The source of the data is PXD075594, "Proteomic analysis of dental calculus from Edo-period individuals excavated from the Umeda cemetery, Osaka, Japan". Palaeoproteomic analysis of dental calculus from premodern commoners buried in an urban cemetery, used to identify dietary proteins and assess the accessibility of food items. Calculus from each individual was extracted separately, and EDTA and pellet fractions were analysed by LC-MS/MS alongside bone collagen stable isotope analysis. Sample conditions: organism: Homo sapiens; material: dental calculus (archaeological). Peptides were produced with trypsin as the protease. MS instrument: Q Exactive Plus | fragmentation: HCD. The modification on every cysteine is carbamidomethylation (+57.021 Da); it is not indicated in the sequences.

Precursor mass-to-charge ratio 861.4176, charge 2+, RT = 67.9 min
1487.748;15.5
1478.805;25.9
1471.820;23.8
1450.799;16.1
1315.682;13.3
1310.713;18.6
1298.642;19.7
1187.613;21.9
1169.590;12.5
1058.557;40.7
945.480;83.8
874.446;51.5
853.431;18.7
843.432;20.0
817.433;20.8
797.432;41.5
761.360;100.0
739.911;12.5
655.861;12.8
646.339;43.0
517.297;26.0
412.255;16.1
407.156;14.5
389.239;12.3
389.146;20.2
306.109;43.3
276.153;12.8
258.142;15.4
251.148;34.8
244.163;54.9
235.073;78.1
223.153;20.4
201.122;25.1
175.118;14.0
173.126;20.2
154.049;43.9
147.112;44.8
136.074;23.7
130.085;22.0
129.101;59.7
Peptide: SM(+15.99)ATQEIALN(+0.98)EQLEK - firm
PTMs: oxidation on M2 and deamidation on N10
Elemental formula: C71H120N18O29S
Monoisotopic mass: 1720.8189 Da
Intensity explained: 62%
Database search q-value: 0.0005
Stretches of unproven order: S1-M2
Labelled peaks: 129.101: y1-H2O, 130.085: y1-NH3, 147.112: y1, 235.073: b2, 258.142: y2-H2O, 276.153: y2, 306.109: b3, 389.146: b4-H2O, 389.239: y3, 407.156: b4, 517.297: y4, 646.339: y5, 761.360: y6, 874.446: y7, 945.480: y8, 1058.557: y9, 1169.590: y10-H2O, 1187.613: y10, 1298.642: y11-NH3, 1315.682: y11, 1487.748: y13